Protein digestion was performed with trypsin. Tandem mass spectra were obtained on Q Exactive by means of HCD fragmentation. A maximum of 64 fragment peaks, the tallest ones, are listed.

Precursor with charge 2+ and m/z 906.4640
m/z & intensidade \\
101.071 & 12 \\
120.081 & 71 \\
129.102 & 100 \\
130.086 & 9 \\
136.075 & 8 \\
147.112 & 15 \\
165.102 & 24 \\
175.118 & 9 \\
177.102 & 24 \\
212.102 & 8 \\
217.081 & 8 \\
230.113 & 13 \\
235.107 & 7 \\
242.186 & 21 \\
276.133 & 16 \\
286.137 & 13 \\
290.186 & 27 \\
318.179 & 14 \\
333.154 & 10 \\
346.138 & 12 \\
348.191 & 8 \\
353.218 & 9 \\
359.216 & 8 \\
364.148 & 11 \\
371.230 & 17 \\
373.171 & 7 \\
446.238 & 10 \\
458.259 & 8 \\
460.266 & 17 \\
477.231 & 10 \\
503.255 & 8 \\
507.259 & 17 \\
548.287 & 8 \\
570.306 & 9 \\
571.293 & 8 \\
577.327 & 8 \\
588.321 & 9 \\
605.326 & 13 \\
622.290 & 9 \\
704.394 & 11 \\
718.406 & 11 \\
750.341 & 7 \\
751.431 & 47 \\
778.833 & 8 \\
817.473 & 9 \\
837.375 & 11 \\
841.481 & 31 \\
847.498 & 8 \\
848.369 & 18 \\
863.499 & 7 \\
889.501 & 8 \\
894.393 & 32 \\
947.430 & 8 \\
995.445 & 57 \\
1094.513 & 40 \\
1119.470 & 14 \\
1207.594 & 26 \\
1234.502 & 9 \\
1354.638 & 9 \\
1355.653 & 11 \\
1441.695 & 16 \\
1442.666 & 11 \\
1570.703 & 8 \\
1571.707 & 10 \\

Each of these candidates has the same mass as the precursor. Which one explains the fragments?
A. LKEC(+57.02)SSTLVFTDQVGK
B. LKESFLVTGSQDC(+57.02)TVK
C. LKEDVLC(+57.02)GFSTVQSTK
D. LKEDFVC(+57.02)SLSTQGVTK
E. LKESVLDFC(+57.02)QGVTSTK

B, LKESFLVTGSQDC(+57.02)TVK.

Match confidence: 99%
Interpreted peaks: y1-H2O = 129.102, imm F = 120.081, y9 = 995.445, y10 = 1094.513, y8 = 894.393, y11 = 1207.594, b2 = 242.186, y4 = 507.259, b3 = 371.230, y13 = 1441.695, y1 = 147.112, b5 = 605.326, imm Q = 101.071, int(ESF-H2O) = 346.138, y7 = 837.375, int(ESF) = 364.148, b6 = 718.406, int(ESFL) = 477.231, y5 = 622.290, b7 = 817.473, y1-NH3 = 130.086, b3-H2O = 353.218, int(SFL) = 348.191, b4 = 458.259, y6 = 750.341